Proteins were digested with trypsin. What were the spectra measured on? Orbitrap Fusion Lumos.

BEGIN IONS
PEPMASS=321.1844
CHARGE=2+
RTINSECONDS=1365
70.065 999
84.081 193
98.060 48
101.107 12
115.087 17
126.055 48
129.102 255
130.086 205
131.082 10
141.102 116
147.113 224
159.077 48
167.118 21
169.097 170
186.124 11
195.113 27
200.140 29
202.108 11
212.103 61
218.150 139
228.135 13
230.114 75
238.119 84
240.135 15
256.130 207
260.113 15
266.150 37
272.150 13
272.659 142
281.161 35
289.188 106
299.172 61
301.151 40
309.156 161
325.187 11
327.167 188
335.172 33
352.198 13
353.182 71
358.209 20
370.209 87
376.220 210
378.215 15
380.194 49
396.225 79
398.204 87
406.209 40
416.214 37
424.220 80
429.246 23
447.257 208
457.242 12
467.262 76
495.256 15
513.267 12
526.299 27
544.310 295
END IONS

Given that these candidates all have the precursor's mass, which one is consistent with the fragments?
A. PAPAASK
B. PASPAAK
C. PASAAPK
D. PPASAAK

Choice D (PPASAAK).

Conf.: 99%
Marked peaks: 147.113 (y1); 218.150 (y2); 289.188 (y3); 376.220 (y4); 447.257 (y5); 544.310 (y6); 272.659 (y6++); 195.113 (b2); 266.150 (b3); 353.182 (b4); 424.220 (b5); 495.256 (b6); 129.102 (y1-H2O); 130.086 (y1-NH3); 200.140 (y2-H2O); 358.209 (y4-H2O); 429.246 (y5-H2O); 526.299 (y6-H2O); 335.172 (b4-H2O); 406.209 (b5-H2O); 167.118 (a2); 325.187 (a4); 396.225 (a5); 467.262 (a6); 131.082 (int(AS-CO)); 141.102 (int(PA-CO)); 159.077 (int(AS)); 169.097 (int(PA)); 212.103 (int(ASA-H2O)); 230.114 (int(ASA)); 238.119 (int(PAS-H2O)); 256.130 (int(PAS)); 301.151 (int(ASAA)); 327.167 (int(PASA)); 398.204 (int(PASAA)); 70.065 (imm(P)); 84.081 (imm(K-NH3)); 101.107 (imm(K))